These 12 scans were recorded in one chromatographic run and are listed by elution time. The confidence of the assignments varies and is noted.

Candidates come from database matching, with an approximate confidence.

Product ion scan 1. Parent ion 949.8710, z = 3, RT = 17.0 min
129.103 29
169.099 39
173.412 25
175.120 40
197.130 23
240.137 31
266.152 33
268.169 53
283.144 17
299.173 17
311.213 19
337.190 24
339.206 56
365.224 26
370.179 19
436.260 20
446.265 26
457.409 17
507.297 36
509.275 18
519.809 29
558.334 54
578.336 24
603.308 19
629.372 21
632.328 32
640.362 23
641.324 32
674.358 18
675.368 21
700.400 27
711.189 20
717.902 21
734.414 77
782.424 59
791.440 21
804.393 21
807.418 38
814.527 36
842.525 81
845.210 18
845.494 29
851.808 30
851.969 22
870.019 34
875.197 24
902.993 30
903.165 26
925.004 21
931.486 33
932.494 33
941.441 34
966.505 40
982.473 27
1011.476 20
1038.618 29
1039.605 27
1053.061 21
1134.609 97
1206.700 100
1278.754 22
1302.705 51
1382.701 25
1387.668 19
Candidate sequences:
* KPGGSAAAAAPSPAPAPVAAPAPAAVAAPSVAGK with an M+1 precursor (prob. 90%)
Theoretical neutral mass: 2845.5450 Da
Bond coverage: 9 of 33
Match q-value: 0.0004
Measured neutral mass: 2846.591 Da (M+1 peak)
Assigned peaks:
558.334: y6
629.372: y7
700.400: y8
1038.618: y12
519.809: y12(2+)
1206.700: y14
782.424: b10
966.505: b12
1134.609: b14
1302.705: b16
129.103: y1-H2O
266.152: b3-NH3
240.137: int. AAP
268.169: int. APV
337.190: int. PAPA
339.206: int. APVA
365.224: int. PAPV
370.179: int. PGGSA
436.260: int. PAPVA
507.297: int. PAPVAA

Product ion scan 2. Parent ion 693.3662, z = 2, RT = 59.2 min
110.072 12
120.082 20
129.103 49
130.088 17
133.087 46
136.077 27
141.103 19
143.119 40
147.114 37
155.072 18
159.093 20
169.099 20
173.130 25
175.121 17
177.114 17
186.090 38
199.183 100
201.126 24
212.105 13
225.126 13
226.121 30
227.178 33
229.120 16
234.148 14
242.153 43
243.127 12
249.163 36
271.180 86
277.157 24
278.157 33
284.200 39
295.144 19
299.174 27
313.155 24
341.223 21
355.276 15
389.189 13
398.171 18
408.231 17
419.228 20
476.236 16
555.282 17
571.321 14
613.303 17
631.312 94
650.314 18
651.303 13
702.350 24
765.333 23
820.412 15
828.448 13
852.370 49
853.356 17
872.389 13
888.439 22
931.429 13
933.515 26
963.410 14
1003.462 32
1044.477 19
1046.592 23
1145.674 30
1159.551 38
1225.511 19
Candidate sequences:
* IIGVDWAPN(+0.98)ANSK (prob. 95%)
Theoretical neutral mass: 1384.6987 Da
Bond coverage: 9 of 12
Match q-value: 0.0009
Measured neutral mass: 1384.718 Da
Assigned peaks:
147.114: y1
234.148: y2
419.228: y4
631.312: y6
702.350: y7
888.439: y8
1003.462: y9
1159.551: y11
227.178: b2
284.200: b3
129.103: y1-H2O
130.088: y1-NH3
613.303: y6-H2O
199.183: a2
398.171: int. PN(+0.98)AN
159.093: imm W

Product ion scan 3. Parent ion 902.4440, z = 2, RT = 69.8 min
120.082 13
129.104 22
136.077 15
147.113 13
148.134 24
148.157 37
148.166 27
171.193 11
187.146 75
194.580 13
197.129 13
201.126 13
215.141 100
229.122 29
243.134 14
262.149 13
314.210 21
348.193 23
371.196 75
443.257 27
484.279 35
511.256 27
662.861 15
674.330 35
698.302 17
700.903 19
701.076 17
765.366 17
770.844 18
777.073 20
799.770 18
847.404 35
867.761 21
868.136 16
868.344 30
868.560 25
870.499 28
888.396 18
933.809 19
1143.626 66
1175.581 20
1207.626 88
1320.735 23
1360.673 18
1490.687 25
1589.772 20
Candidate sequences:
* TLVEINNMDVYYGSGK with an M+1 precursor (prob. 60%)
* TLVEIN(+0.98)NMDVYYGSGK (prob. 15%)
* TLVEINN(+0.98)MDVYYGSGK (prob. 10%)
The extra dalton could be deamidation or an isotope peak.
Measured neutral mass: 1802.873 Da (M+1 peak)
Assigned peaks (top candidate):
147.113: y1
348.193: y4
511.256: y5
674.330: y6
888.396: y8
215.141: b2
314.210: b3
443.257: b4
129.104: y1-H2O
197.129: b2-H2O
187.146: a2
136.077: imm Y

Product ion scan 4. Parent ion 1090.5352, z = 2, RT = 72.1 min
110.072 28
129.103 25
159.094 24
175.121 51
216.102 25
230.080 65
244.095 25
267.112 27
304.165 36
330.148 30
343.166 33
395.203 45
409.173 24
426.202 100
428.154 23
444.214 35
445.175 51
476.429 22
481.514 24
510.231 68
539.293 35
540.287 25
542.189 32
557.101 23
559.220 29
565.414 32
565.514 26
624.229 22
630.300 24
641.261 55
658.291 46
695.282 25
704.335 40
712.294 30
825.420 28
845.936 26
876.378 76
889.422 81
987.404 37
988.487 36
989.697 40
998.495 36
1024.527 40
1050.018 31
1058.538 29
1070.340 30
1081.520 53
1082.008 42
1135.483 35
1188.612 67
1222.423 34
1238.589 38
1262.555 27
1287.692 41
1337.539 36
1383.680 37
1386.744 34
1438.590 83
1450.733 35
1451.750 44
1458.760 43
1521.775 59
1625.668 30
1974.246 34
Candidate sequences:
* NSQDNVAYVSLVHEIDM(+15.99)TK with an M+1 precursor (prob. 99%)
Theoretical neutral mass: 2178.0263 Da
Bond coverage: 11 of 18
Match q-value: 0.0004
Measured neutral mass: 2179.056 Da (M+1 peak)
Assigned peaks:
395.203: y3
510.231: y4
889.422: y7
988.487: y8
1188.612: y10
1287.692: y11
1450.733: y12
1521.775: y13
330.148: b3
445.175: b4
559.220: b5
658.291: b6
129.103: y1-H2O
825.420: y7-CH4SO
1386.744: y12-CH4SO
428.154: b4-NH3
542.189: b5-NH3
641.261: b6-NH3
712.294: b7-NH3
1081.520: precursor-NH3(2+)
110.072: imm H

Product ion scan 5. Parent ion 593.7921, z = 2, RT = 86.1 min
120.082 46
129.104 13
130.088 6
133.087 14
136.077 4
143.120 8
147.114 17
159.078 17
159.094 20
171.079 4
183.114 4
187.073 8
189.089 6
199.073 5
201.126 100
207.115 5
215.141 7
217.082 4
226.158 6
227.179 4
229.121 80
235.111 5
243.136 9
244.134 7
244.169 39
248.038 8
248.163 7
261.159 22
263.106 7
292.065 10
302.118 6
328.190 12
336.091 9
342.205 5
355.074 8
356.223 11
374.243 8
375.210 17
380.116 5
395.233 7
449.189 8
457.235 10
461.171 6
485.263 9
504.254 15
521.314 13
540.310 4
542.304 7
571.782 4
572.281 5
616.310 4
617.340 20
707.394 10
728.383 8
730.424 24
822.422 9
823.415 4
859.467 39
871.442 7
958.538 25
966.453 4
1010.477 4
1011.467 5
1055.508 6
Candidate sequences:
* ESFDWFLNK with an M+1 precursor (prob. 99%)
Theoretical neutral mass: 1184.5502 Da
Bond coverage: 7 of 8
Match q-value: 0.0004
Measured neutral mass: 1185.570 Da (M+1 peak)
Assigned peaks:
147.114: y1
261.159: y2
374.243: y3
521.314: y4
707.394: y5
822.422: y6
217.082: b2
129.104: y1-H2O
130.088: y1-NH3
244.134: y2-NH3
199.073: b2-H2O
461.171: b4-H2O
189.089: a2
449.189: int. FDW
120.082: imm F
159.094: imm W

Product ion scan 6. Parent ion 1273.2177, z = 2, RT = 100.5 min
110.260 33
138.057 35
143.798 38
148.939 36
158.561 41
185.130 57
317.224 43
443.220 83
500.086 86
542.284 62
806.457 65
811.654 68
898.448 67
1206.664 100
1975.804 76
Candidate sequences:
* AIEEVINELTLISGQKPYQTVAK with an M+1 precursor (prob. 90%)
Theoretical neutral mass: 2543.3847 Da
Bond coverage: 7 of 22
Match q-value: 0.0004
Measured neutral mass: 2544.421 Da (M+1 peak)
Assigned peaks:
317.224: y3
806.457: y7
1206.664: y11
185.130: b2
443.220: b4
542.284: b5
898.448: b8

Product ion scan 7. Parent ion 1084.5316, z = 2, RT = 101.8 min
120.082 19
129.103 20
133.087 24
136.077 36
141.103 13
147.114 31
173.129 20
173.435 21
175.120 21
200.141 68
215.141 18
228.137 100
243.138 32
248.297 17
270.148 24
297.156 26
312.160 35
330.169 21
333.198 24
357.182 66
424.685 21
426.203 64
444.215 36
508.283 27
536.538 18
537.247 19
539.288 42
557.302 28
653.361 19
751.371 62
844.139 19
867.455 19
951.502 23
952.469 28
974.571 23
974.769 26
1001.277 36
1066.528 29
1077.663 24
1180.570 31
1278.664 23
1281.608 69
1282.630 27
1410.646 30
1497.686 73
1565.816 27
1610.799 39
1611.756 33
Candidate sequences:
* NLESLLSETNDSINEDFVK with an M+1 precursor (prob. 90%)
Theoretical neutral mass: 2166.0328 Da
Bond coverage: 13 of 18
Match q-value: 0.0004
Measured neutral mass: 2167.049 Da (M+1 peak)
Assigned peaks:
147.114: y1
508.283: y4
751.371: y6
951.502: y8
1066.528: y9
1180.570: y10
1281.608: y11
1410.646: y12
1497.686: y13
1610.799: y14
228.137: b2
357.182: b3
444.215: b4
557.302: b5
129.103: y1-H2O
426.203: b4-H2O
539.288: b5-H2O
653.361: b6-NH3
200.141: a2
215.141: int. LE-CO
243.138: int. LE
312.160: int. LES-H2O
330.169: int. LES
120.082: imm F

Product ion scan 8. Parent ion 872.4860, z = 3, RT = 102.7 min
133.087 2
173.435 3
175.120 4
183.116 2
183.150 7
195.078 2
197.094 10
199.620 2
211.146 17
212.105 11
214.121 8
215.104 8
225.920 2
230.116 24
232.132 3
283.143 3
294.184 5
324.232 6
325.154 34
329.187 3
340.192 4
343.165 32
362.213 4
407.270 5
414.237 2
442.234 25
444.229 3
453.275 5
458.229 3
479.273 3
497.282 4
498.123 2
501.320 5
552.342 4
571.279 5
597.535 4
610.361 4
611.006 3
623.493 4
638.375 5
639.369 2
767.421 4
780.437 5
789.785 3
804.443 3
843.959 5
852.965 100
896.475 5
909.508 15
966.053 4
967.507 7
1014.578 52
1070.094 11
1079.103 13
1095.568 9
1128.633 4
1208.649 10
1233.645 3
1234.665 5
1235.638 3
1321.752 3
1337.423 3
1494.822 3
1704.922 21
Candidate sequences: unidentified
Measured neutral mass: 2614.436 Da

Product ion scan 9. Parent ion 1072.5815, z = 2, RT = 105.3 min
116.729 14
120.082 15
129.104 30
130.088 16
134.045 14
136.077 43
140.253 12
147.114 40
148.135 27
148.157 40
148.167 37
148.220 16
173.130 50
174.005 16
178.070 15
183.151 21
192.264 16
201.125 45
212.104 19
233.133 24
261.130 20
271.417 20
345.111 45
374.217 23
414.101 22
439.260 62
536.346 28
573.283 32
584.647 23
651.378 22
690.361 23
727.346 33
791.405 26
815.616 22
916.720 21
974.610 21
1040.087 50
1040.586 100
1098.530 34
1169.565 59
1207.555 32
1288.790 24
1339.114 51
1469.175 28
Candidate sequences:
* M(+15.99)LLDTHELEAPIIDLYLK with an M+1 precursor (prob. 99%)
Theoretical neutral mass: 2142.1282 Da
Bond coverage: 9 of 17
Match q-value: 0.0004
Measured neutral mass: 2143.148 Da (M+1 peak)
Assigned peaks:
147.114: y1
536.346: y4
651.378: y5
974.610: y8
261.130: b2
374.217: b3
727.346: b6
1098.530: b9
1169.565: b10
690.361: b12(2+)
129.104: y1-H2O
130.088: y1-NH3
233.133: a2
1040.087: precursor-CH4SO(2+)
439.260: int. PIID
136.077: imm Y
1040.586: precursor-CH4SO(2+) 13C

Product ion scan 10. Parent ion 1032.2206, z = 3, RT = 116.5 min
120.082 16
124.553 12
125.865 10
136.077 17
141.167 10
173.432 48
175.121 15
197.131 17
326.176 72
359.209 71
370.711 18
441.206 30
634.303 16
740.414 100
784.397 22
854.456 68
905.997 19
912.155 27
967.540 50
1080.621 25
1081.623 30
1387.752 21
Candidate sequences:
* VLPVEDM(+15.99)PYLEDGTPLDIILNPQGVPSR with an M+1 precursor (prob. 60%)
Measured neutral mass: 3093.640 Da (M+1 peak)
Assigned peaks:
175.121: y1
359.209: y3
740.414: y7
370.711: y7(2+)
854.456: y8
967.540: y9
1080.621: y10
197.131: int. PV
326.176: int. PVE
441.206: int. PVED
136.077: imm Y
1081.623: y10 13C

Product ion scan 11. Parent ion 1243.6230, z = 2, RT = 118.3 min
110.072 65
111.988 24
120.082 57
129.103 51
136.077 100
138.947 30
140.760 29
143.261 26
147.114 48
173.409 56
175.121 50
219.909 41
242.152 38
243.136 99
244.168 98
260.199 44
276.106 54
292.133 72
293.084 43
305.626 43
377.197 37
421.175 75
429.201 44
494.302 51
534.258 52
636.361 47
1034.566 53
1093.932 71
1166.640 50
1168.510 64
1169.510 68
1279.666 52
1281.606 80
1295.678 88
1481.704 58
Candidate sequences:
* YQELEDIISILGFDELEEDSK with an M+1 precursor (prob. 85%)
Theoretical neutral mass: 2484.1795 Da
Bond coverage: 7 of 20
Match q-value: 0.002
Measured neutral mass: 2485.231 Da (M+1 peak)
Assigned peaks:
147.114: y1
1168.510: y10
1281.606: y11
1481.704: y13
292.133: b2
421.175: b3
534.258: b4
129.103: y1-H2O
120.082: imm F
136.077: imm Y
1169.510: y10 13C

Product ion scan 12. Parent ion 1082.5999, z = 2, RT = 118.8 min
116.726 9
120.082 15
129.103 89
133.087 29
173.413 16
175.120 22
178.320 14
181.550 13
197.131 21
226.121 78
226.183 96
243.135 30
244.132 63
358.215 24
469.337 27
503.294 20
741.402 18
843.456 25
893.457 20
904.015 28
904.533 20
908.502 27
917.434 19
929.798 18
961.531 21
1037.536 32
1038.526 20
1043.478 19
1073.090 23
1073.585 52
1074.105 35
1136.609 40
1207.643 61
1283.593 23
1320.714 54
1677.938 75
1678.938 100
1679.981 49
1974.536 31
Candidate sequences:
* ELDKPFLLAVEDVFTITGR with an M+1 precursor (prob. 90%)
Theoretical neutral mass: 2162.1623 Da
Bond coverage: 8 of 18
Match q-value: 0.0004
Measured neutral mass: 2163.185 Da (M+1 peak)
Assigned peaks:
175.120: y1
908.502: y8
1037.536: y9
1136.609: y10
1207.643: y11
1320.714: y12
1677.938: y15
243.135: b2
1073.090: precursor-H2O(2+)
1073.585: precursor-NH3(2+)
358.215: int. PFL
120.082: imm F
1678.938: y15 13C

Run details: For digestion, trypsin was used. Instrument: Orbitrap Fusion (fragmentation by HCD).